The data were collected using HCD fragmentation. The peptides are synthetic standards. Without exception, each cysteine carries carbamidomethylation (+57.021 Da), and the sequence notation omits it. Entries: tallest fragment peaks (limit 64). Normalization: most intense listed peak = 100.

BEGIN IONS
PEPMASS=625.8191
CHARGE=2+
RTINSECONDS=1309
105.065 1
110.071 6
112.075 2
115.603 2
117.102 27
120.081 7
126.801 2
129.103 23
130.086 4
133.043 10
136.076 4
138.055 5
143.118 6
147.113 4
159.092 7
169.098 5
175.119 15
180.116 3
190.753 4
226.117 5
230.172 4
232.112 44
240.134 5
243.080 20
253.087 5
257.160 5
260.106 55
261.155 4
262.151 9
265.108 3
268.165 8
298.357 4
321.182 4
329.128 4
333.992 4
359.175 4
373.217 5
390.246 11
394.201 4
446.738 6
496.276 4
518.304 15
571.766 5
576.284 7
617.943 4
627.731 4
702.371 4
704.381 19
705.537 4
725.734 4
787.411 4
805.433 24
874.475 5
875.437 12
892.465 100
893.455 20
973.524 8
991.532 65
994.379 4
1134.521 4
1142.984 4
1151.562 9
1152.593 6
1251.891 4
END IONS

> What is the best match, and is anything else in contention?
VCVSTWQKSR
Posterior probability: 0.99
Next best: none in contention

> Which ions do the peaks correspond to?
* 892.465 = y7
* 991.532 = y8
* 260.106 = b2
* 232.112 = a2
* 805.433 = y6
* 704.381 = y5
* 175.119 = y1
* 518.304 = y4
* 875.437 = y7-NH3
* 390.246 = y3
* 133.043 = immonium C(cam)
* 1151.562 = y9
* 262.151 = y2
* 973.524 = y8-H2O
* 576.284 = y9²⁺
* 159.092 = immonium W
* 446.738 = y7²⁺
* 373.217 = y3-NH3
* 257.160 = internal-QK
* 496.276 = y8²⁺
* 359.175 = b3

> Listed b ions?
b2 and b3.

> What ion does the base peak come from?
At m/z 892.465: y7, corresponding to the last 7 residues (STWQKSR), charge 1+.

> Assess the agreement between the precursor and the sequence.
Calc. m/z 625.8191, error -0.1 ppm.